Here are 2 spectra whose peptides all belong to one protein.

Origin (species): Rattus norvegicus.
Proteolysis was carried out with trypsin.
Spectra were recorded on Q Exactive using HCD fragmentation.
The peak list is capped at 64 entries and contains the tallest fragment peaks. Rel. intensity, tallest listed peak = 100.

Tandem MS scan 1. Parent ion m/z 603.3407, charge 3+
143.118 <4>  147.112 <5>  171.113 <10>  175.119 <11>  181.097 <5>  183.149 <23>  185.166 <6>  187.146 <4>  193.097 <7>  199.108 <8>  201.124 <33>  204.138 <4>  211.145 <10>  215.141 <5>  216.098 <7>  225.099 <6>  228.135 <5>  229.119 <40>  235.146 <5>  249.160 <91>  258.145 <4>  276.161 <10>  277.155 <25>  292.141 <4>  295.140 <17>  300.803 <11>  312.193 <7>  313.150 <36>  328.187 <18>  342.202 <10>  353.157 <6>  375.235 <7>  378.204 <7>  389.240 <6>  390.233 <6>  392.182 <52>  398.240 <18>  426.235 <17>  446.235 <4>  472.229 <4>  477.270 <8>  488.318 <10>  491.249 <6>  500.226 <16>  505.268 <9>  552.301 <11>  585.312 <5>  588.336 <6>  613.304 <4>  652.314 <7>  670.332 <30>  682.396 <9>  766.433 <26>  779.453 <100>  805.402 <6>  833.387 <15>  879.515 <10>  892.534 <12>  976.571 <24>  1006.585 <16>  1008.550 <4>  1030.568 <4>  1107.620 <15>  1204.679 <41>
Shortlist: {"YIDLVPTNLPH(+57.02)LVTR": "fairly confident, 90%"}
Interpreted peaks:
143.118 <4>[unassigned]  147.112 <5>[unassigned]  171.113 <10>[internal PT-28]  175.119 <11>[y1]  181.097 <5>[internal PT-18]  183.149 <23>[internal LP-28]  185.166 <6>[unassigned]  187.146 <4>[unassigned]  193.097 <7>[unassigned]  199.108 <8>[internal PT]  201.124 <33>[internal VT]  204.138 <4>[unassigned]  211.145 <10>[internal LP]  215.141 <5>[unassigned]  216.098 <7>[internal TN]  225.099 <6>[unassigned]  228.135 <5>[internal NL]  229.119 <40>[internal ID]  235.146 <5>[unassigned]  249.160 <91>[a2]  258.145 <4>[unassigned]  276.161 <10>[unassigned]  277.155 <25>[b2]  292.141 <4>[internal PH(+57.02)]  295.140 <17>[internal PTN-18]  300.803 <11>[unassigned]  312.193 <7>[unassigned]  313.150 <36>[internal PTN]  328.187 <18>[internal DLV]  342.202 <10>[internal IDL]  353.157 <6>[unassigned]  375.235 <7>[y3]  378.204 <7>[unassigned]  389.240 <6>[unassigned]  390.233 <6>[y6^2+]  392.182 <52>[b3]  398.240 <18>[unassigned]  426.235 <17>[internal PTNL]  446.235 <4>[unassigned]  472.229 <4>[unassigned]  477.270 <8>[a4]  488.318 <10>[y4]  491.249 <6>[unassigned]  500.226 <16>[unassigned]  505.268 <9>[b4]  552.301 <11>[unassigned]  585.312 <5>[unassigned]  588.336 <6>[unassigned]  613.304 <4>[unassigned]  652.314 <7>[unassigned]  670.332 <30>[unassigned]  682.396 <9>[y5]  766.433 <26>[y13^2+]  779.453 <100>[y6]  805.402 <6>[unassigned]  833.387 <15>[unassigned]  879.515 <10>[unassigned]  892.534 <12>[y7]  976.571 <24>[unassigned]  1006.585 <16>[y8]  1008.550 <4>[unassigned]  1030.568 <4>[unassigned]  1107.620 <15>[y9]  1204.679 <41>[y10]

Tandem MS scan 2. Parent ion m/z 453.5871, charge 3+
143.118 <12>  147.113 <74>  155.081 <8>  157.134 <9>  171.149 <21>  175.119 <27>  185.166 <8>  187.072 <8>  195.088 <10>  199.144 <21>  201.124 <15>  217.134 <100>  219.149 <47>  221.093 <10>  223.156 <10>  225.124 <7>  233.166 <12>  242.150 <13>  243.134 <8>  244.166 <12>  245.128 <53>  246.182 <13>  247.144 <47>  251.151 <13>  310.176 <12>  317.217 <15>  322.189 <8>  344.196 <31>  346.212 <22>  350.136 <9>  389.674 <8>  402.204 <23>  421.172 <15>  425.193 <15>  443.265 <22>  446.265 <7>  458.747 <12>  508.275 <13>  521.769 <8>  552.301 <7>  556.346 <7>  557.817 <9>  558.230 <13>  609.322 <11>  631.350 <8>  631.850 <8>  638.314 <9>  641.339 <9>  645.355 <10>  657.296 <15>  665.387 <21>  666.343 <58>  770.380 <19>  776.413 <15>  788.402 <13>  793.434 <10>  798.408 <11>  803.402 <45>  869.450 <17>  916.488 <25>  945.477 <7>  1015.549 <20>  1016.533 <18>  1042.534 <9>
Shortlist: {"PFVVLHGYEAVK": "confident, 99%"}
Interpreted peaks:
143.118 <12>[unassigned]  147.113 <74>[y1]  155.081 <8>[unassigned]  157.134 <9>[unassigned]  171.149 <21>[internal VV-28]  175.119 <27>[unassigned]  185.166 <8>[unassigned]  187.072 <8>[unassigned]  195.088 <10>[internal HG]  199.144 <21>[internal VV]  201.124 <15>[unassigned]  217.134 <100>[a2]  219.149 <47>[internal FV-28]  221.093 <10>[internal GY]  223.156 <10>[internal LH-28]  225.124 <7>[unassigned]  233.166 <12>[unassigned]  242.150 <13>[unassigned]  243.134 <8>[unassigned]  244.166 <12>[unassigned]  245.128 <53>[b2]  246.182 <13>[y2]  247.144 <47>[internal FV]  251.151 <13>[internal LH]  310.176 <12>[unassigned]  317.217 <15>[y3]  322.189 <8>[unassigned]  344.196 <31>[b3]  346.212 <22>[internal FVV]  350.136 <9>[internal GYE]  389.674 <8>[unassigned]  402.204 <23>[y7^2+]  421.172 <15>[internal GYEA]  425.193 <15>[unassigned]  443.265 <22>[b4]  446.265 <7>[y4]  458.747 <12>[y8^2+]  508.275 <13>[unassigned]  521.769 <8>[b9^2+]  552.301 <7>[unassigned]  556.346 <7>[b5]  557.817 <9>[y10^2+]  558.230 <13>[unassigned]  609.322 <11>[y5]  631.350 <8>[y11^2+]  631.850 <8>[y11^2+ M+1]  638.314 <9>[unassigned]  641.339 <9>[unassigned]  645.355 <10>[unassigned]  657.296 <15>[unassigned]  665.387 <21>[unassigned]  666.343 <58>[y6]  770.380 <19>[unassigned]  776.413 <15>[unassigned]  788.402 <13>[unassigned]  793.434 <10>[unassigned]  798.408 <11>[unassigned]  803.402 <45>[y7]  869.450 <17>[unassigned]  916.488 <25>[y8]  945.477 <7>[unassigned]  1015.549 <20>[y9]  1016.533 <18>[unassigned]  1042.534 <9>[b9]

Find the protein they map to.
Cytochrome P450 2C11 (Cyp2c11, P08683).

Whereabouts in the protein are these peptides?
PFVVLHGYEAVK (73-84), YIDLVPTNLPHLVTR (358-372).

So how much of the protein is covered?
27 of 500 residues (5%).